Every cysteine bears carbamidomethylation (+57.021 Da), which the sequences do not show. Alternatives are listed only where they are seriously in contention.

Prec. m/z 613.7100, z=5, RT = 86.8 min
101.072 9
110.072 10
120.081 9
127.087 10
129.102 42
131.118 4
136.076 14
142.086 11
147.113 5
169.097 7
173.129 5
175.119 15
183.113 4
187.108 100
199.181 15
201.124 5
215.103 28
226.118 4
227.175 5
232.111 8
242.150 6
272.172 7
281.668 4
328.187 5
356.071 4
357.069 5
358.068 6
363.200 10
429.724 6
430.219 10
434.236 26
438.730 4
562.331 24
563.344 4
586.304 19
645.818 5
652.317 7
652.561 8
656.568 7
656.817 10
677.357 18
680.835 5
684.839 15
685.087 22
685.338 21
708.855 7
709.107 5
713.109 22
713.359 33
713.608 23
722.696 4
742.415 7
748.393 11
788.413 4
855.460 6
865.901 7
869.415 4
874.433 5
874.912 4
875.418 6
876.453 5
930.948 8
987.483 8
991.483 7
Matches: {"DVLLQVDDERRNAEQYKDQADKASTR at M+1": "90%"}
PTMs: none
Calculated mass: 3062.5017 Da
Intensity explained: 40%
Bonds covered: 11 of 25
Protein match: Myosin-9 (MYH9, P35579)
Location: 1846-1871
Order not shown by the fragments: D1-V2, L4-D8, E9-K17, S24-T25
Labelled peaks:
101.072 9 "imm(Q)"
110.072 10 "unknown"
120.081 9 "unknown"
127.087 10 "unknown"
129.102 42 "unknown"
131.118 4 "unknown"
136.076 14 "imm(Y)"
142.086 11 "unknown"
147.113 5 "unknown"
169.097 7 "unknown"
173.129 5 "unknown"
175.119 15 "y1"
183.113 4 "unknown"
187.108 100 "a2"
199.181 15 "unknown"
201.124 5 "unknown"
215.103 28 "b2"
226.118 4 "unknown"
227.175 5 "unknown"
232.111 8 "unknown"
242.150 6 "unknown"
272.172 7 "unknown"
281.668 4 "y5²⁺"
328.187 5 "b3"
356.071 4 "unknown"
357.069 5 "unknown"
358.068 6 "unknown"
363.200 10 "y3"
429.724 6 "y8-H2O²⁺"
430.219 10 "y8-NH3²⁺"
434.236 26 "y4"
438.730 4 "y8²⁺"
562.331 24 "y5"
563.344 4 "unknown"
586.304 19 "unknown"
645.818 5 "unknown"
652.317 7 "unknown"
652.561 8 "unknown"
656.568 7 "unknown"
656.817 10 "unknown"
677.357 18 "y6"
680.835 5 "unknown"
684.839 15 "unknown"
685.087 22 "unknown"
685.338 21 "unknown"
708.855 7 "unknown"
709.107 5 "unknown"
713.109 22 "unknown"
713.359 33 "unknown"
713.608 23 "unknown"
722.696 4 "y18³⁺"
742.415 7 "unknown"
748.393 11 "y7"
788.413 4 "unknown"
855.460 6 "unknown"
865.901 7 "unknown"
869.415 4 "unknown"
874.433 5 "unknown"
874.912 4 "unknown"
875.418 6 "unknown"
876.453 5 "y8"
930.948 8 "unknown"
987.483 8 "unknown"
991.483 7 "y9"

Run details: Origin (species): Homo sapiens. Sample details: material: peripheral blood mononuclear cells; treatment: inflammatory stimulation; extract: cytoplasmic protein fraction; method: Q Exactive, shotgun LC-MS/MS. Protease used: trypsin. Fragmentation method: HCD.